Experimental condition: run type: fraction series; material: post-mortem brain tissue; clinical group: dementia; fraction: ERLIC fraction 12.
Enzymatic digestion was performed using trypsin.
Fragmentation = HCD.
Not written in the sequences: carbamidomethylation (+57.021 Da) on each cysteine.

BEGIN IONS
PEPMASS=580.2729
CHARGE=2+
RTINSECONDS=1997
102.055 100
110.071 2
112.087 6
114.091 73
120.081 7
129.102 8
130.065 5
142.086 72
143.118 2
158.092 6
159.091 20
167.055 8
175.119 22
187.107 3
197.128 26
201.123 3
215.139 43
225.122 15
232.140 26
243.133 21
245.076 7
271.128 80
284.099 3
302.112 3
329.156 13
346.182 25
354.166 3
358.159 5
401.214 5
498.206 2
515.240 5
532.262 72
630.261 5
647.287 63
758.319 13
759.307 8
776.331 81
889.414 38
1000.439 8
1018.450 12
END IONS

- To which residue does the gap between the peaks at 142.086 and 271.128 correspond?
  The residue matching the gap of 129.042 is glutamate (E), residue mass 129.043.

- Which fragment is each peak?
  175.119 is y_1 +R | 232.140 is y_2 +G | 346.182 is y_3 +N | 532.262 is y_4 +W | 647.287 is y_5 +D | 776.331 is y_6 +E | 889.414 is y_7 +L | 1018.450 is y_8 +E | 142.086 is b_1 +[+42.0106]-V | 271.128 is b_2 +E | 158.092 is y_1-NH3 | 329.156 is y_3-NH3 | 515.240 is y_4-NH3 | 630.261 is y_5-NH3 | 758.319 is y_6-H2O | 759.307 is y_6-NH3 | 1000.439 is y_8-H2O | 114.091 is a_1 | 243.133 is a_2 | 245.076 is int ED | 302.112 is int DW | 358.159 is int LED | 102.055 is Imm-E | 112.087 is Imm-R-NH3 | 159.091 is Imm-W

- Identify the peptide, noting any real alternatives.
  [+42.0106]-VELEDWNGR
Chance of being right: 99%
Not ruled out: none

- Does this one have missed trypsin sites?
  No missed cleavages.

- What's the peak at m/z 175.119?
  The ion y_1 gives the peak at m/z 175.119; it corresponds to the last residue (R), charge 1+.

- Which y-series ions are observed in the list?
  y1, y2, y3, y4, y5, y6, y7 and y8.